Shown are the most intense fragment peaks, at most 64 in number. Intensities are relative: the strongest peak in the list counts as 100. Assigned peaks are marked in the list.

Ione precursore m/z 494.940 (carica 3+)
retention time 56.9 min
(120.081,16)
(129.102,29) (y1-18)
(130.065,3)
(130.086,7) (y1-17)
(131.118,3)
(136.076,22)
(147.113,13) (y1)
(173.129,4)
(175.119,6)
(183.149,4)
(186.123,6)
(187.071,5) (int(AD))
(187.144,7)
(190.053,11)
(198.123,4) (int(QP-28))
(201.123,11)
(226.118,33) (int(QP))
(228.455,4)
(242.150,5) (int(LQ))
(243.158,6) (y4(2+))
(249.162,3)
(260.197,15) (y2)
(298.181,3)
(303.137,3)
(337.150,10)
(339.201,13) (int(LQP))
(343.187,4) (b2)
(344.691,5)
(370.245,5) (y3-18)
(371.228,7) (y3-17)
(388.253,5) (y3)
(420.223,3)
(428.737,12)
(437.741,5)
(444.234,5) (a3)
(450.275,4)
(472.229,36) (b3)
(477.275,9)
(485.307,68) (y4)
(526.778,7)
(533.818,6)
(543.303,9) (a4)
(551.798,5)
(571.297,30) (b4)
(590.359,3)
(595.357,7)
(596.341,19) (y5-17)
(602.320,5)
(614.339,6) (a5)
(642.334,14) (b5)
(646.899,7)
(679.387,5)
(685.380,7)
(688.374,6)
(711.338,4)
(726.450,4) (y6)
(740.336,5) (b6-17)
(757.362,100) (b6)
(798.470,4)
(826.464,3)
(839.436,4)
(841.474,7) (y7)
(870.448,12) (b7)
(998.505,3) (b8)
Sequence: RWEVADLQPQLK
Estimated confidence: 0.99
Modified residues: none; Molecular formula: C67H107N19O19; Theoretical neutral mass: 1481.7991 Da; Matched intensity: 67%; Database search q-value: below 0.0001; From protein: Cytochrome b-c1 complex subunit 2, mitochondrial (UQCRC2, P22695); Protein positions: 148-159

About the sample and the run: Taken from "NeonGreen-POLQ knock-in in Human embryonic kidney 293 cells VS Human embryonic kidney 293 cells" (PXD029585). The biological source of the sample is Homo sapiens. Sample details: strain: HEK-293T; material: nuclear extract; extract: mNeonGreen-Trap immunoprecipitation. enzyme=trypsin. The measurements used Orbitrap Exploris 480 as the mass spectrometer and HCD for fragmentation.